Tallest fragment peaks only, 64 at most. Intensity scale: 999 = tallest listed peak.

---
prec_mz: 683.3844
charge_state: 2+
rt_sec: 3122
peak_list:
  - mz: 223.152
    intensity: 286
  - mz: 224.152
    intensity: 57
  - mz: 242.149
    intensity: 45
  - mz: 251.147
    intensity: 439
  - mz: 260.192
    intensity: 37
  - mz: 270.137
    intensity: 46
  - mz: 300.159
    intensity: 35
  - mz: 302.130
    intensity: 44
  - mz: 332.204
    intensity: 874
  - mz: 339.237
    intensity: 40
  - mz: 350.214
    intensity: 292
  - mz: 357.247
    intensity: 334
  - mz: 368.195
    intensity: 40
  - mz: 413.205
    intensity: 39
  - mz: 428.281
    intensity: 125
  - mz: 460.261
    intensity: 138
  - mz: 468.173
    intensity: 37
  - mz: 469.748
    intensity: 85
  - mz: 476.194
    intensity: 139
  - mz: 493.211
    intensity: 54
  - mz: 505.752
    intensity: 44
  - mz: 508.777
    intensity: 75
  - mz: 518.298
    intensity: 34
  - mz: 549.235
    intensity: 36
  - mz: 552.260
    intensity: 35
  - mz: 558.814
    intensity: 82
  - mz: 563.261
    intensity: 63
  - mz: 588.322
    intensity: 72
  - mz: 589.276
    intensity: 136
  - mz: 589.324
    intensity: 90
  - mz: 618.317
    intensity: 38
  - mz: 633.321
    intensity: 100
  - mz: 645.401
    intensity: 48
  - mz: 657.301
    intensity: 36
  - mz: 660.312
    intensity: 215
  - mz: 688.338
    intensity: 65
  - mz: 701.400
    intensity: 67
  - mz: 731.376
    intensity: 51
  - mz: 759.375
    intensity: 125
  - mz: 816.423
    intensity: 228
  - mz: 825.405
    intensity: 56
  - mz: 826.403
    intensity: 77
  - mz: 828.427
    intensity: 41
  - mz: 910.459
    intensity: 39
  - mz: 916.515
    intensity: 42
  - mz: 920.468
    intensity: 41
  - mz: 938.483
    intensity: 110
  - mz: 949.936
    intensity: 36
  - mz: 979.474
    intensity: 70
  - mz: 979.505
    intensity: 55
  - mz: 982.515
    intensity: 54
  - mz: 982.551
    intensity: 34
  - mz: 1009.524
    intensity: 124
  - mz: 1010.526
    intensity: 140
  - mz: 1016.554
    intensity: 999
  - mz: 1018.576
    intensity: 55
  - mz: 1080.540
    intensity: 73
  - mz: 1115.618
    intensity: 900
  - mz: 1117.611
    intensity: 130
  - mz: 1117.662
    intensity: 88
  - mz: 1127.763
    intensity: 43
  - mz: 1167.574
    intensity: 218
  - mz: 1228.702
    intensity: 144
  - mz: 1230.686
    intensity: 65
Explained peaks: 260.192 (y2 +LK); 357.247 (y3 +P); 428.281 (y4 +A); 460.261 (y8 2+); 1016.554 (y9 +P); 508.777 (y9 2+); 1115.618 (y10 +V); 1228.702 (y11 +I); 251.147 (b2 +HI); 350.214 (b3 +V); 518.298 (b5 +PA); 825.405 (b7 +C[Carbamidomethyl]F); 413.205 (b7 2+); 938.483 (b8 +L); 469.748 (b8 2+); 1009.524 (b9 +A); 339.237 (y3-H2O); 332.204 (b3-H2O); 660.312 (b6-H2O); 920.468 (b8-H2O); 223.152 (a2); 476.194 (int. PAC[Carbamidomethyl]F); 589.276 (int. PAC[Carbamidomethyl]FL); 1010.526 (b9 M+1)
Sequence: HIVPAC[Carbamidomethyl]FLAPLK (confidence 99%)
Modifications: carbamidomethylation on C6 | Elemental formula: C65H104N16O14S | Monoisotopic mass: 1364.7639 Da | Precursor mass error: -7.0 ppm | Intensity explained: 69% | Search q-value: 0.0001 | Organism: Homo sapiens | Order taken from the database: C6-F7, L11-K12

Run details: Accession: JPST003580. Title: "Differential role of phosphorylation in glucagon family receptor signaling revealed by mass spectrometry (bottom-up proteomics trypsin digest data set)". The sample was taken from Homo sapiens. Conditions of this sample: strain: FreeStyle 293-F; material: cells; treatment: GIP (1-42); dose: 1 µM; time: 10 min. Peptides were produced with trypsin as the protease.